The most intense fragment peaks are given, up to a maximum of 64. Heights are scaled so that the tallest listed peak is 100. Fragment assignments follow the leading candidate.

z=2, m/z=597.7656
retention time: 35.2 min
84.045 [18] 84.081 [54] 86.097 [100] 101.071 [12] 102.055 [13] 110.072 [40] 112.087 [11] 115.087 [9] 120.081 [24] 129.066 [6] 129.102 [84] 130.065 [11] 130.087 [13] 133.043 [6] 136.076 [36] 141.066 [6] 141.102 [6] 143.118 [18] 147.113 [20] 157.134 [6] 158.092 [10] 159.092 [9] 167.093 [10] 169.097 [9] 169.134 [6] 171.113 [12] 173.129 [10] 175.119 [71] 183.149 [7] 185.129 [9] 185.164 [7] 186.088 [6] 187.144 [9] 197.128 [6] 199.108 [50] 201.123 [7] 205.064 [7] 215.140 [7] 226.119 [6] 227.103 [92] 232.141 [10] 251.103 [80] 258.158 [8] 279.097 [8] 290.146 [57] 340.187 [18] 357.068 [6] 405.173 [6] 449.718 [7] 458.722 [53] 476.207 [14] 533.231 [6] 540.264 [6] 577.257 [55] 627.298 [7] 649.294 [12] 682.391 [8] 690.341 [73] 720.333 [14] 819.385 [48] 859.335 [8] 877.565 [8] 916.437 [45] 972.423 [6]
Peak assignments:
84.045 imm(E-H2O)
86.097 imm(L/I)
102.055 imm(E)
112.087 imm(R-NH3)
136.076 imm(Y)
158.092 y1-NH3
175.119 y1
187.144 int IT-CO
197.128 int IT-H2O
199.108 int PE-CO
215.140 int IT
227.103 int PE
251.103 a2
279.097 b2
290.146 y2
340.187 int PEI
405.173 y3
449.718 y8-H2O 2+
458.722 y8 2+
476.207 y4
577.257 y5
627.298 int PEITAD
690.341 y6
819.385 y7
916.437 y8
Sequence: DYPEITADDR (confident, 99%)
Precursor error: -2.8 ppm
Intensity explained: 64%
Cleavages seen: 8 of 9
Measured neutral mass: 1193.517 Da
Residues whose order the peaks leave open: D1-Y2

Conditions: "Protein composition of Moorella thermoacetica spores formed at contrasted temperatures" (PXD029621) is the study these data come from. Source species: Moorella thermoacetica ATCC 39073. Experimental condition: strain: ATCC 39073; material: spores; treatment: sporulation at 55 °C; medium: meat liver agar; extract: total spore protein extract. The protein sample was treated with trypsin for digestion. Instrument used: Exactive Plus. Fragmentation used: HCD.